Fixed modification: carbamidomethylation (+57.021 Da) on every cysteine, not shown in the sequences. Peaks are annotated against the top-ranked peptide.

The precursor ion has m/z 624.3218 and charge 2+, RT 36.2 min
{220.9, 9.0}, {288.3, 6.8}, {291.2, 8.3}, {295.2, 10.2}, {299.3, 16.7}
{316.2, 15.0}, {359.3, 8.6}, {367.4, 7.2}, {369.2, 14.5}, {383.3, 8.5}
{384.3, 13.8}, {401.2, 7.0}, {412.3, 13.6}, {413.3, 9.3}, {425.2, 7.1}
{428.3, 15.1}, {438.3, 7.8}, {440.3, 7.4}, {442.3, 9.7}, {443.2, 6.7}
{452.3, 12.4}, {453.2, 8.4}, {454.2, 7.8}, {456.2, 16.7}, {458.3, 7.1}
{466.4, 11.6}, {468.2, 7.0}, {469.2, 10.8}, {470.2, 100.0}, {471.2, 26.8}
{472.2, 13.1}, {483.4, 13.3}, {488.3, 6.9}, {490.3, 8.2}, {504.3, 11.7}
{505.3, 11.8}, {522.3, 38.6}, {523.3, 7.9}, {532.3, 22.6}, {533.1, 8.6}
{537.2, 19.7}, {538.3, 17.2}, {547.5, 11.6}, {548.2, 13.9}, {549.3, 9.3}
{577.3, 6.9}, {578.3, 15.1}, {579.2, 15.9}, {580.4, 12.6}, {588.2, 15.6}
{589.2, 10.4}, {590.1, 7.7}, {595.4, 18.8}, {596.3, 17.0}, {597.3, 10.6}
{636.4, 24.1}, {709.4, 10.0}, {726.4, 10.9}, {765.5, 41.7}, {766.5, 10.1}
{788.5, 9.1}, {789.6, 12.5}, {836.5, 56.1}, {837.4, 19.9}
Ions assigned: 425.2 (y3); 522.3 (y4); 636.4 (y5); 765.5 (y6); 383.3 (y6++); 836.5 (y7); 299.3 (b3); 412.3 (b4); 483.4 (b5); 726.4 (b7); 505.3 (y4-NH3); 595.4 (b6-NH3); 709.4 (b7-NH3); 384.3 (a4); 523.3 (y4 iso1); 766.5 (y6 iso1); 837.4 (y7 iso1)
Match: ALNIAENPSYR, probability 99%
Modifications: none; Error: -1.2 ppm; Share of listed intensity explained: 34%; Bonds covered: 6 of 10; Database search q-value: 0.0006; Residues whose order the peaks leave open: A1-N3, S9-R11

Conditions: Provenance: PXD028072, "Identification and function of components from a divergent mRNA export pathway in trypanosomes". The sample derives from Trypanosoma cruzi Dm28c. Experimental condition: strain: Dm28c; treatment: pull-down bait TceIF4AIII. Proteolysis was carried out with trypsin. Analysis was carried out on LTQ Orbitrap XL ETD. Expect fragment mass errors of up to 0.5 m/z.